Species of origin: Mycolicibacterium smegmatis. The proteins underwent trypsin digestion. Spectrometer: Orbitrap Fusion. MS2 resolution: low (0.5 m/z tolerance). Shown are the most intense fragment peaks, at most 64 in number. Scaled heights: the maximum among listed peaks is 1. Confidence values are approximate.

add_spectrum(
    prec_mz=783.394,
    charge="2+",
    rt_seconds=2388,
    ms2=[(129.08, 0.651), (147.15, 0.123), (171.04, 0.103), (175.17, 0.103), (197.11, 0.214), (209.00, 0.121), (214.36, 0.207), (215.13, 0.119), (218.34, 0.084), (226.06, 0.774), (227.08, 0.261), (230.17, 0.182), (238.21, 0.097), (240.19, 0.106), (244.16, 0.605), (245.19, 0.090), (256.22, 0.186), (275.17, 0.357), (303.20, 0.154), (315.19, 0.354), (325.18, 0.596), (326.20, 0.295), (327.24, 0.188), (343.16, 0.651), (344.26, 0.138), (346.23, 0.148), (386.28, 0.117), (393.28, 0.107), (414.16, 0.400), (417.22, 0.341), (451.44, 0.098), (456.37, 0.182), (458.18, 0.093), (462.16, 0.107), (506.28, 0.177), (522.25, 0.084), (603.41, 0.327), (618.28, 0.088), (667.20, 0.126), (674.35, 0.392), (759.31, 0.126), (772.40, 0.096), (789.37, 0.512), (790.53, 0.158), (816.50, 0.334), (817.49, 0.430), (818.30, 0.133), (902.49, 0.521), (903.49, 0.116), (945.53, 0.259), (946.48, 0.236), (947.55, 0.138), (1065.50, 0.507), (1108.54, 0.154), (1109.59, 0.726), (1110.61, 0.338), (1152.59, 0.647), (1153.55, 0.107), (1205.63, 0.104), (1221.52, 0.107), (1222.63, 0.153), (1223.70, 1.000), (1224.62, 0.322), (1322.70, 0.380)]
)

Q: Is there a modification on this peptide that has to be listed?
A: No, nothing to report.

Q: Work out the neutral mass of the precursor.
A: From (m/z − 1.00728) × 2 we get 1564.773 Da.

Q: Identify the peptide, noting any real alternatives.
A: DKVASYIDAGEAAGAK
Match confidence: very high, 99%
Close rivals: none close

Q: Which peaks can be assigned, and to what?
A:
y1-H2O 129.08
y1 147.15
b2-H2O 226.06
b2 244.16
y3 275.17
a3 315.19
b3-H2O 325.18
b3 343.16
y4 346.23
a4 386.28
b4 414.16
y5 417.22
y7 603.41
y8 674.35
y9-NH3 772.40
y9 789.37
y9 M+1 790.53
y10 902.49
y10 M+1 903.49
b9-H2O 945.53
y11 1065.50
y12 1152.59
y12 M+1 1153.55
y13-H2O 1205.63
y13 1223.70
y13 M+1 1224.62
y14 1322.70

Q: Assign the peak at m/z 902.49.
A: m/z 902.49, ion y10, the last 10 residues (IDAGEAAGAK), charge 1+.

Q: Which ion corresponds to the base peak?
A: m/z 1223.70 is assigned as y13, that is, the last 13 residues (ASYIDAGEAAGAK), charge 1+.

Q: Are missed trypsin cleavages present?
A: Total missed: 1 (after K2).

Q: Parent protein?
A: methylmalonate-semialdehyde dehydrogenase (CoA acylating) (MSMEI_2387, I7FBH2), residues 330 to 345.